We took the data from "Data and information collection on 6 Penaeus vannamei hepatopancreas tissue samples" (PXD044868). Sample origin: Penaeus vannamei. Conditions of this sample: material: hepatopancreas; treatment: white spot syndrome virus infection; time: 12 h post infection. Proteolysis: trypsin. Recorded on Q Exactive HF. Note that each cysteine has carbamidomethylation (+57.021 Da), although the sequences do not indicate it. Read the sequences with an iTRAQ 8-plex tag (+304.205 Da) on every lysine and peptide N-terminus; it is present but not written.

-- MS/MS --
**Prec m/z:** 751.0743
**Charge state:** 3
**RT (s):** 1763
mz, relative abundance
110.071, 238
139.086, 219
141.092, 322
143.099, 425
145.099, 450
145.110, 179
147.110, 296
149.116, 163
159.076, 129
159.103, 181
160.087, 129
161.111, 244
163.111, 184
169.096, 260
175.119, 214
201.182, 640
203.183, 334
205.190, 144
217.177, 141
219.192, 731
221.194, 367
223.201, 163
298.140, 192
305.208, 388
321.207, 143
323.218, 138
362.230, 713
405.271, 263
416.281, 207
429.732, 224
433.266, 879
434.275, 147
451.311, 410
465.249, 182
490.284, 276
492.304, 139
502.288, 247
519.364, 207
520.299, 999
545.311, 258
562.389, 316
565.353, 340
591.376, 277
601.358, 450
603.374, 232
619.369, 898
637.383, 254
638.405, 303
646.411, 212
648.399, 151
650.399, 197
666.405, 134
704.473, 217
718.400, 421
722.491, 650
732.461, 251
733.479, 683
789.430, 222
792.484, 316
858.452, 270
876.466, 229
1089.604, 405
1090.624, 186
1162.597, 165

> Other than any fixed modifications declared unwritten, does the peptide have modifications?
Modifications to report: none.

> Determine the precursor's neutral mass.
2250.201 Da, which is the difference m/z − 1.00728 multiplied by 3.

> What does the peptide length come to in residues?
The peptide is 18 residues long.

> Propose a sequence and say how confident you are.
1. GGALDASASQPAEGGINK - almost certain

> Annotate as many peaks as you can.
451.311: y1; 565.353: y2; 792.484: y5; 1089.604: y8; 545.311: y8++; 362.230: b1; 490.284: b3; 603.374: b4; 718.400: b5; 789.430: b6; 876.466: b7; 1162.597: b10; 858.452: b7-H2O; 305.208: intact tag